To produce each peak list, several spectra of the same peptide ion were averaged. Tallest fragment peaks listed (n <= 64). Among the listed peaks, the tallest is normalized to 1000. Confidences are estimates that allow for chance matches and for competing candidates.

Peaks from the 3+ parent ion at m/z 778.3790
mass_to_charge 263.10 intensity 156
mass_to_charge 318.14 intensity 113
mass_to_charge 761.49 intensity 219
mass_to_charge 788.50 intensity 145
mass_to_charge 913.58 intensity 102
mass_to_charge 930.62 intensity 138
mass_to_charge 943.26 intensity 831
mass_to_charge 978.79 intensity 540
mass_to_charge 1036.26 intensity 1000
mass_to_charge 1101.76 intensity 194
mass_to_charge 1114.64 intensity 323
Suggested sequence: MMDAGNGASSAEQRPQTELLVK
Match confidence: 60%
Next best: something unlisted 40%
What each peak is:
943.26  y18++
978.79  y19++
1036.26  y20++
1101.76  y21++
263.10  b2

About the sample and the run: The sample derives from Zea mays. Fragmentation mode: HCD. The fragment scans are low resolution (about ±0.5 m/z).